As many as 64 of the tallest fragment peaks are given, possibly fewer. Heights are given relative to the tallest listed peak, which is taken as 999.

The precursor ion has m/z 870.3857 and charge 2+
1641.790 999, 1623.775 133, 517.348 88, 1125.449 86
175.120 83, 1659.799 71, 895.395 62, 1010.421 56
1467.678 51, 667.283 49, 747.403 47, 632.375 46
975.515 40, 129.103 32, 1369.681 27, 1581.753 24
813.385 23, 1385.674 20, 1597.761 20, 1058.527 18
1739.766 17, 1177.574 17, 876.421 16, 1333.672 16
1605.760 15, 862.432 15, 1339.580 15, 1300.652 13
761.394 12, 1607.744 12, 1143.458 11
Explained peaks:
m/z 175.12: y1 +R
m/z 517.35: y4 +TLK
m/z 632.38: y5 +D
m/z 747.40: y6 +D
m/z 862.43: y7 +D
m/z 975.52: y8 +I
m/z 1177.57: y10 +SD
m/z 1333.67: y11 +R
m/z 667.28: b6-H3PO4
m/z 895.40: b8-H3PO4
m/z 1010.42: b9-H3PO4
m/z 1125.45: b10-H3PO4
m/z 1339.58: b12-H3PO4
m/z 1467.68: b13-H3PO4
m/z 1739.77: parent
Proposed sequence: [-17.0265]-QQS[+79.9663]RSDIDDDTLKR (prob. 0.98)
Mods: cyclisation to pyroglutamate on the N-terminus and phosphorylation on S3; Formula: C66H111N22O31P; Bonds covered: 8 of 13; Neutral mass: 1738.757 Da

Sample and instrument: The sample is from Exaiptasia diaphana. Experimental condition: material: whole anemones; extract: TiO2 phosphopeptide enrichment after high pH fractionation. Proteins were cut into peptides with trypsin. The peak lists were processed by MaxQuant, which moves fragments of known charge to their 1+ m/z.